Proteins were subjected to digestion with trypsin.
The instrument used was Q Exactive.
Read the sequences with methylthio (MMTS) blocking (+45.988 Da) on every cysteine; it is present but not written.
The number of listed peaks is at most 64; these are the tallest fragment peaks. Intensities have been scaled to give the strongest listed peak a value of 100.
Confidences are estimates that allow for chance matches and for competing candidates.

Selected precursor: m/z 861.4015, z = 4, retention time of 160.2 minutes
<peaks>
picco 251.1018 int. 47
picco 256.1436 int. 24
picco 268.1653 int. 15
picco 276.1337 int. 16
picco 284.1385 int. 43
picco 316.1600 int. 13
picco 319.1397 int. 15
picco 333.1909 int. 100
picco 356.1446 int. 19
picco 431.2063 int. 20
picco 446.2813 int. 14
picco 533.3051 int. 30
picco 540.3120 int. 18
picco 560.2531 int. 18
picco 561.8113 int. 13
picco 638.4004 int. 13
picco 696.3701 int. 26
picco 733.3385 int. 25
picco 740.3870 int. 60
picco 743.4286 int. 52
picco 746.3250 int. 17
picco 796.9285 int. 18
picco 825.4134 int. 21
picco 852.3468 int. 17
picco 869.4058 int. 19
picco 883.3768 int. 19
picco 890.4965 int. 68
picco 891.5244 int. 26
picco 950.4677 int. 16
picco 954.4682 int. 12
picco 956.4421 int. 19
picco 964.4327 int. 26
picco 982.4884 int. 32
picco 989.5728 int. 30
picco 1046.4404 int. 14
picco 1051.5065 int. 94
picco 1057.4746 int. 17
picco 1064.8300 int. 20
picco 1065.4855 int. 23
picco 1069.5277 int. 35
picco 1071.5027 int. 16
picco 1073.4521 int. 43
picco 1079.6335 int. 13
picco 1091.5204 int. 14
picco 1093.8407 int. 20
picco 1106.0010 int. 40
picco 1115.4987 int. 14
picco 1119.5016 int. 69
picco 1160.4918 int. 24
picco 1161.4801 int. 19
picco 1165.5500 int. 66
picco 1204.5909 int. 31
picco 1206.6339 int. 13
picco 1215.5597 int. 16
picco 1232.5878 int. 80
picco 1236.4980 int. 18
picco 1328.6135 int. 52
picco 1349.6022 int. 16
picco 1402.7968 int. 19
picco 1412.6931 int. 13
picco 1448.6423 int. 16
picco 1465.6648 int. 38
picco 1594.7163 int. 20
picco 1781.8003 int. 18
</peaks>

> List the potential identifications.
YSNDDTRPVALPWFWEHYNPEEYSIWK
Match confidence: 99%

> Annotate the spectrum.
- 333.19: y2 +WK
- 533.31: y4 +SI
- 696.37: y5 +Y
- 825.41: y6 +E
- 1051.51: y8 +PE
- 1165.55: y9 +N
- 1328.61: y10 +Y
- 1465.66: y11 +H
- 733.34: y11²⁺
- 1594.72: y12 +E
- 964.43: y14²⁺ +FW
- 1057.47: y15²⁺ +W
- 1106.00: y16²⁺ +P
- 1064.83: y25³⁺
- 1093.84: y26³⁺ +S
- 251.10: b2 +YS
- 852.35: b7
- 1119.50: b10 +PVA
- 560.25: b10²⁺
- 1232.59: b11 +L
- 1448.64: y11-NH3
- 1215.56: b11-NH3
- 1204.59: a11
- 256.14: PW-CO internal
- 268.17: PVA internal
- 284.14: PW internal
- 356.14: PEE internal
- 431.21: PWF internal
- 746.33: PWFWE internal

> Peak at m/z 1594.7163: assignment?
It is y12 at m/z 1594.7163: the last 12 residues (EHYNPEEYSIWK), charge 1+.

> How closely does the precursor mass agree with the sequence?
Calc. m/z 861.4005, error +1.1 ppm.

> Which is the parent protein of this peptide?
Elongation factor 1-gamma 2 (TEF4, P36008), residues 272 to 298.

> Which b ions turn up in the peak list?
b2, b7, b10 and b11.